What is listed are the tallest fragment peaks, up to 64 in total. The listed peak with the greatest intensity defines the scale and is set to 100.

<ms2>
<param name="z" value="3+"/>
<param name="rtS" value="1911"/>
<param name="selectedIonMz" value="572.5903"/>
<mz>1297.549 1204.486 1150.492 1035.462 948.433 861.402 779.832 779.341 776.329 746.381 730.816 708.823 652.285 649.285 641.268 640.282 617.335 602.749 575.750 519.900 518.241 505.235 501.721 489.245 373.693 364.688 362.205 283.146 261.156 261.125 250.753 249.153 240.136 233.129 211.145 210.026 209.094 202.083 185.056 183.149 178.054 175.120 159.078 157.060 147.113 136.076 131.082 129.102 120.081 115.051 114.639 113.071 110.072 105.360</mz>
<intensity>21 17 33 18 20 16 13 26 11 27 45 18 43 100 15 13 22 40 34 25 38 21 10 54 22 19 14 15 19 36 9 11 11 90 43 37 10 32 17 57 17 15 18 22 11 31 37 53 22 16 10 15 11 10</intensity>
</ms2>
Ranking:
1) GTPYFDSSDEKGQER - very strong
Elemental formula: C72H106N20O29; Monoisotopic mass: 1714.7435 Da; Error: +3.3 ppm; Matched intensity: 55%; Neutral mass: 1714.749 Da; Stretches of unproven order: G1-T2, G12-E14
Assignments:
  120.081 immonium F
  131.082 a2
  136.076 immonium Y
  159.078 b2
  175.120 y1
  233.129 internal PY-CO
  261.125 internal PY
  364.688 y6-H2O²⁺
  373.693 y6²⁺
  489.245 y4
  518.241 y9²⁺
  519.900 y13³⁺
  575.750 y10²⁺
  617.335 y5
  640.282 y11-H2O²⁺
  649.285 y11²⁺
  730.816 y12²⁺
  746.381 y6
  779.341 y13²⁺
  861.402 y7
  948.433 y8
  1035.462 y9
  1150.492 y10
  1297.549 y11

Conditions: The digesting enzyme was trypsin. Run on Q Exactive, fragmented with HCD.